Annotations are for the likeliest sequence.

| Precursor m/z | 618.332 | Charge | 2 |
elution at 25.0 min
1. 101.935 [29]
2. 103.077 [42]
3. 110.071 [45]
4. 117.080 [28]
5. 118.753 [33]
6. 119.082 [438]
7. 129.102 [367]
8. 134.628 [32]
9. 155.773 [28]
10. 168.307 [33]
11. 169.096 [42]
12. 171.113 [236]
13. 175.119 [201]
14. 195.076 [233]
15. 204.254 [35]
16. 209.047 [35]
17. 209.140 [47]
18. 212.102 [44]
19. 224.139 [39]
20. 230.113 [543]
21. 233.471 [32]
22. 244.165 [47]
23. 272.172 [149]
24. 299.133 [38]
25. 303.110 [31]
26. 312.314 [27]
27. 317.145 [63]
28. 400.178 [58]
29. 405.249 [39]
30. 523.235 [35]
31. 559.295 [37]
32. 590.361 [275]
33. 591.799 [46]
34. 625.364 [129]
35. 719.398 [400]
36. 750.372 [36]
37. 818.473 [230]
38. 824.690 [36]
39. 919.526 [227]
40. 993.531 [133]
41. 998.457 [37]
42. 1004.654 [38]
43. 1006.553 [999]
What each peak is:
| m/z | ion |
|---|---|
| 175.119 | y1 |
| 212.102 | b2-H2O |
| 230.113 | b2 |
| 299.133 | b3-H2O |
| 317.145 | b3 |
| 400.178 | b4-H2O |
| 559.295 | y10-NH3^2+ |
| 590.361 | y5 |
| 719.398 | y6 |
| 818.473 | y7 |
| 919.526 | y8 |
| 1006.553 | y9 |
Sequence: TQSTVESLSKR
Estimated confidence: 0.99
Lower-ranked matches: none
Share of listed intensity explained: 55%; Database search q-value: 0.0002; Precursor neutral mass: 1234.649 Da; Stretches of unproven order: T1-Q2, S7-K10

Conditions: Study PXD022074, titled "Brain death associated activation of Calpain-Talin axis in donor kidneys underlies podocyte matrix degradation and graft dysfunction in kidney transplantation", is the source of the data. The biological source of the sample is Homo sapiens. Sample conditions: run type: fraction series; material: kidney cortex biopsy, pooled; fraction: gel slice 13. The peptides result from digestion with trypsin. MS/MS acquired on Q Exactive HF.